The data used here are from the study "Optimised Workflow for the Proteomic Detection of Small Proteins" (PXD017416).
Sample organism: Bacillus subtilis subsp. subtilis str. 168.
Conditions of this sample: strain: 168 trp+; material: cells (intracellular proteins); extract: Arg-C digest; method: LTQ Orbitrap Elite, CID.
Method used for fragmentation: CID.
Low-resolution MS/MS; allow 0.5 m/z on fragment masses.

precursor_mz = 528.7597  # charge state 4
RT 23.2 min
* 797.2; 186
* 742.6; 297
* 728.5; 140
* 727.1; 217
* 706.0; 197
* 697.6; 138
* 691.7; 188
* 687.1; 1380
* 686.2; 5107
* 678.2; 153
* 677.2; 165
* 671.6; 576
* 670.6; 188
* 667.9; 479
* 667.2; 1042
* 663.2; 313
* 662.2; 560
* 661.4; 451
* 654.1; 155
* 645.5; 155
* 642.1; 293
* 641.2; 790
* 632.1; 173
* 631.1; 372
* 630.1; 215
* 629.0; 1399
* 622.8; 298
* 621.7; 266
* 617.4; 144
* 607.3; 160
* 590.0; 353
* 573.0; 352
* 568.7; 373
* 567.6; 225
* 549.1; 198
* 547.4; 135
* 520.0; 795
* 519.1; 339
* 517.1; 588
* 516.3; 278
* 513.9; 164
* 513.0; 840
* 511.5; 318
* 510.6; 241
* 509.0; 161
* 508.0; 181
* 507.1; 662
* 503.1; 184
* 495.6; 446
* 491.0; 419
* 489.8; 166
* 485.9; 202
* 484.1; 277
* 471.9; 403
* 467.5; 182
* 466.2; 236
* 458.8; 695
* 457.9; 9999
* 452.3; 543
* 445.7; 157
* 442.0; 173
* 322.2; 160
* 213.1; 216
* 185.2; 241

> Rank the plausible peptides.
1. LDYQHTEKPEELVM[Oxidation]HAR (prob. 0.90)

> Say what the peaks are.
629.0 y15+++
667.2 y16+++
686.2 b11++
457.9 b11+++

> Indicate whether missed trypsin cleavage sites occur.
Zero.